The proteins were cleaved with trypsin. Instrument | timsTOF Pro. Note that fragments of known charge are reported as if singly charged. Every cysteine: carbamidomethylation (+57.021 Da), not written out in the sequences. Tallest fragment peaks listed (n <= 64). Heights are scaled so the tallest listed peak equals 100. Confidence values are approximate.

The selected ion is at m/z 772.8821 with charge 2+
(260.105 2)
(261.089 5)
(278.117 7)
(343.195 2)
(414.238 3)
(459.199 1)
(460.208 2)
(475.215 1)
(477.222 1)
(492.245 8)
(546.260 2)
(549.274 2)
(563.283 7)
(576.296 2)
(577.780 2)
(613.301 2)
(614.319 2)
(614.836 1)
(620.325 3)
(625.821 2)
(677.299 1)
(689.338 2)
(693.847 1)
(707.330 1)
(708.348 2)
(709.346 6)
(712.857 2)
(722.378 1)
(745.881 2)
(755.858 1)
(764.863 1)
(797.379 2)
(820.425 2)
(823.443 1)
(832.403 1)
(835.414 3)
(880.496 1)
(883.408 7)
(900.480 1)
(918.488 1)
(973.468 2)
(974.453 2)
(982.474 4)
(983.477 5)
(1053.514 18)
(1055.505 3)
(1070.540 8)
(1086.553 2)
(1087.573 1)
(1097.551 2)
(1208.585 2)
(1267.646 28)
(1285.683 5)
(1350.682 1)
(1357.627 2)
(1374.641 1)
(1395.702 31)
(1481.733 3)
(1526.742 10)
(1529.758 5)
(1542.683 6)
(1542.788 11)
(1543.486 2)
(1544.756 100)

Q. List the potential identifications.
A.
#1 GLCGAIHSSVAK[hydroxyisobutyryl]QM [probable, 90%]

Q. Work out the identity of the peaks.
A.
278.117	y2
492.245	y3
563.283	y4
973.468	y8
1086.553	y9
1374.641	y12
459.199	b5
709.346	b7
883.408	b9
982.474	b10
1053.514	b11
1267.646	b12
1395.702	b13
260.105	y2-H2O
261.089	y2-NH3
475.215	y3-NH3
546.260	y4-NH3
1357.627	y12-NH3
625.821	b12-NH3^2
689.338	b13-H2O^2
1544.756	p
983.477	b10 iso1

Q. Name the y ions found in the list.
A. y2, y3, y4, y8, y9 and y12.

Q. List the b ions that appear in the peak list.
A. b5, b7, b9, b10, b11, b12 and b13.